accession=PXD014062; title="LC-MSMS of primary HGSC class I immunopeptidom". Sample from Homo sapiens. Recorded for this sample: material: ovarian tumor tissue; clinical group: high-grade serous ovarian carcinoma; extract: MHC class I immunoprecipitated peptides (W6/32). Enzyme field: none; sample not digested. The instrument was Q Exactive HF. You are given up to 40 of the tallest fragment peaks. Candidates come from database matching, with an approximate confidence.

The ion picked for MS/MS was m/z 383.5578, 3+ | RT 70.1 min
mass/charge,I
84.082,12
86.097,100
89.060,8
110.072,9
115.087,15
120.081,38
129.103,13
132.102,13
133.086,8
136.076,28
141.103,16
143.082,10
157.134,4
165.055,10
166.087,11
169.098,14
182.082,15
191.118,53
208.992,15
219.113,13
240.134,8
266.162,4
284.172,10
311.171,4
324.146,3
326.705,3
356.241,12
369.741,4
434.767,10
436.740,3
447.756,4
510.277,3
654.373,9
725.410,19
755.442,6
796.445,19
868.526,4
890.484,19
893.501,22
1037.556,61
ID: AALPAAALWHK
Probability: 99%
Modified residues: none | Monoisotopic mass: 1147.6502 Da | Error: +1.2 ppm | Explained intensity: 40% | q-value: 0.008 | Protein match: Antigen peptide transporter 1 (TAP1, Q03518) | Location: 146-156 | Residues the ladder does not order: A7-W9, H10-K11
Labelled peaks:
mz,ion
84.08,Imm-K-NH3
86.10,Imm-L/I
110.07,Imm-H
115.09,a2
129.10,y1-H2O
143.08,b2
240.13,PAA internal
266.16,y2-H2O
284.17,y2
311.17,PAAA internal
654.37,y5
725.41,y6
796.45,y7
893.50,y8